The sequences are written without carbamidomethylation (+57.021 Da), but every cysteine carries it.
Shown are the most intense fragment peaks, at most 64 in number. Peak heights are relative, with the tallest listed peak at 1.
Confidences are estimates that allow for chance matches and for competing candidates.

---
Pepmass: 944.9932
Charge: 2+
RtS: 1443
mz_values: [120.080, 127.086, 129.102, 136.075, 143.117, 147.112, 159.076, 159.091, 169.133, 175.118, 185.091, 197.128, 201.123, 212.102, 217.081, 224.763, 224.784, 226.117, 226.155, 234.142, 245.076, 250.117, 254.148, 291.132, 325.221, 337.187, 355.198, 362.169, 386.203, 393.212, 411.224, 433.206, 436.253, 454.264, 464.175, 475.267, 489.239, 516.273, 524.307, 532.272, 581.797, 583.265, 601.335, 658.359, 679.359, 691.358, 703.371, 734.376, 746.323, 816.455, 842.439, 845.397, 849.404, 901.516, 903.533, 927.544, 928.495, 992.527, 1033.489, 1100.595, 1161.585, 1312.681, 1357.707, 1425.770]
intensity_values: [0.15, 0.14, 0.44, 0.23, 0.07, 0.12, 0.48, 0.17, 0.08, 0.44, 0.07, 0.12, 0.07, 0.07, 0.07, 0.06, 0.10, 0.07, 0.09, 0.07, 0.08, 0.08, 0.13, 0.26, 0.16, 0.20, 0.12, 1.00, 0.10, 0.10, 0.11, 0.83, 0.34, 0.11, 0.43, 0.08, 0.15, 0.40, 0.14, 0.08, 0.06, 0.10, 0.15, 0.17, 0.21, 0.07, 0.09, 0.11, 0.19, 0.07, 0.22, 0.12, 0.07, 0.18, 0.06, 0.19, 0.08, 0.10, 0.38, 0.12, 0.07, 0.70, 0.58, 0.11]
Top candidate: (+27.99)-VYAAVPVKPSDAFPNASK
Confidence in the match: 90%
Other candidates: none found
PTMs: formylation on the N-terminus
Theoretical neutral mass: 1887.9731 Da
Backbone bonds with an ion: 11 of 17
Ion assignments: 120.08 (Imm-F), 129.10 (y1-H2O), 136.08 (Imm-Y), 147.11 (y1), 234.14 (y2), 291.13 (b2), 325.22 (int. PVK), 362.17 (b3), 433.21 (b4), 516.27 (y5), 532.27 (b5), 679.36 (y13++), 734.38 (y7), 849.40 (y8), 1033.49 (y10), 1161.59 (y11), 1357.71 (y13)

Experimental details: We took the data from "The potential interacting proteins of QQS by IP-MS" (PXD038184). The specimen is from Arabidopsis thaliana. Recorded for this sample: material: anthers; time: flower stage 12-15; extract: immunoprecipitate. Proteolysis was carried out with trypsin. The peptide ions were fragmented by HCD; the mass spectrometer was LTQ.